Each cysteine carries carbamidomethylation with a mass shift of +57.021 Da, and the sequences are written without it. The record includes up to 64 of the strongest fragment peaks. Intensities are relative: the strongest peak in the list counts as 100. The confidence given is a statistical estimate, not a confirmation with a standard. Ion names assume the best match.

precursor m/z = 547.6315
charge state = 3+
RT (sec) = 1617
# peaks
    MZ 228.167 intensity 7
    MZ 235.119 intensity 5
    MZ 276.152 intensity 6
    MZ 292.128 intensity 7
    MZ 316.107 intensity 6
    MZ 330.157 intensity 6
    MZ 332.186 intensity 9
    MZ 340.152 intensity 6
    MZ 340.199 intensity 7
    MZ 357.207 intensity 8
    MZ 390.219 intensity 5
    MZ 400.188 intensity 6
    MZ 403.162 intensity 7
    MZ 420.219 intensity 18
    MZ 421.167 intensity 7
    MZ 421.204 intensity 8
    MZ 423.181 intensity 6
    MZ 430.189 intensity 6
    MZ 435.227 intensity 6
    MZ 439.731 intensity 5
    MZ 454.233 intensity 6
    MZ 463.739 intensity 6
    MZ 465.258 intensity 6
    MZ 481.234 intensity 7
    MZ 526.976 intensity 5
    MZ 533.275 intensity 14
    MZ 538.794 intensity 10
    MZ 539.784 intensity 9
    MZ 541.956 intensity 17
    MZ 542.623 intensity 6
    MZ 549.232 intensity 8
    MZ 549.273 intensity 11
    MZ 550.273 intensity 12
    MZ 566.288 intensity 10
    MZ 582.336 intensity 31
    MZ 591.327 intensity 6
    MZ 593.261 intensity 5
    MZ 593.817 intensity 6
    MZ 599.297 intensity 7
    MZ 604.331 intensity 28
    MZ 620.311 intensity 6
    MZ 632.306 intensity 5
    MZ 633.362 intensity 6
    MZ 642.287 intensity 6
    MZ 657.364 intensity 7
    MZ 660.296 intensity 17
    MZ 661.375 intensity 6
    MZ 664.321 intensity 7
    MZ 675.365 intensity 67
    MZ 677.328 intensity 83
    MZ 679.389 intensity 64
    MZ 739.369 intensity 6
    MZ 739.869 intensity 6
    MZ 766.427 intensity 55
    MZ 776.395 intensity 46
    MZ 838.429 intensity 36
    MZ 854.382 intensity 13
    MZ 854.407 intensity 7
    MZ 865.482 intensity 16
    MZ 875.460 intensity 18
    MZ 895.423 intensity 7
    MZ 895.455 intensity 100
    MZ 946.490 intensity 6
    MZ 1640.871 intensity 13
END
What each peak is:
235.119	int(PH)
292.128	int(AGY)
330.157	b6-H2O 2+
340.199	y6 2+
420.219	b4
541.956	precursor-NH3 3+
549.273	b5
582.336	y5
660.296	b6-NH3
677.328	b6
679.389	y6
739.369	b14-NH3 2+
739.869	b14-NH3 2+ 13C
766.427	y7
776.395	b7
865.482	y8
875.460	b8
1640.871	precursor
Top hit: KAGYEQVVSPHIGQK
Reliability: 0.99
Molecular formula: C73H117N21O22
Calculated mass: 1639.8682 Da
Error: +2.7 ppm
Share of listed intensity explained: 45%
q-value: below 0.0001
Species: Flavobacterium johnsoniae
Precursor neutral mass: 1639.873 Da
Stretches of unproven order: K1-Y4, H11-K15
Probable co-eluting peptide: SLGYATQEVK (2+, m/z 548.29): y5 604.331, y6 675.365, y7 838.429, y8 895.455

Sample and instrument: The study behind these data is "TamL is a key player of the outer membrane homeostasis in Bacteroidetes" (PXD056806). Sample source (organism): Flavobacterium johnsoniae. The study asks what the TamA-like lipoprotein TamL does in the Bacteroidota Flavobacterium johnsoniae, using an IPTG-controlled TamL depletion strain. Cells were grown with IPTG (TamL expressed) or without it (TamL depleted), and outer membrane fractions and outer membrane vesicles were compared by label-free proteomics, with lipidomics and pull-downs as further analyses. Peptides were generated by digestion with trypsin. Instrument: timsTOF Pro.